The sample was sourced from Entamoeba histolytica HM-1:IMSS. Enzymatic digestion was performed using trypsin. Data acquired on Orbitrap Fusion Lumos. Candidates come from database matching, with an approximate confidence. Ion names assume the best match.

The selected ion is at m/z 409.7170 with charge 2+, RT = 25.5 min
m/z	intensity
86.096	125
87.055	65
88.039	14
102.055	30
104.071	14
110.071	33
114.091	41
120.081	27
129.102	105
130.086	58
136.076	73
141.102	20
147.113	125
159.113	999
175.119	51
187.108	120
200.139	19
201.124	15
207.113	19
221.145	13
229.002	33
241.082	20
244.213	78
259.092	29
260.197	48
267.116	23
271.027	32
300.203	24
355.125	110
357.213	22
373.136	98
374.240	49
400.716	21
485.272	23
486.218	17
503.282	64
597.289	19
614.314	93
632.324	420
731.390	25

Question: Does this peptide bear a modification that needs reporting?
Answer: No, nothing to report.

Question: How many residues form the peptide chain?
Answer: Peptide length = 7 residues.

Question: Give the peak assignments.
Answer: Imm-L/I (86.10); Imm-N (87.06); Imm-E (102.06); y1-H2O+ (129.10); y1-NH3+ (130.09); y1+ (147.11); a2+ (159.11); b2+ (187.11); internal-EE-H2O (241.08); internal-EE (259.09); y2+ (260.20); internal-EEN-H2O (355.13); y3-NH3+ (357.21); internal-EEN (373.14); y3+ (374.24); y4-H2O+ (485.27); internal-EENL (486.22); y4+ (503.28); y5-H2O+ (614.31); y5+ (632.32); y6+ (731.39)

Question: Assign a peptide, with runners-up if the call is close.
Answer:
  SVEENLK: high, 99%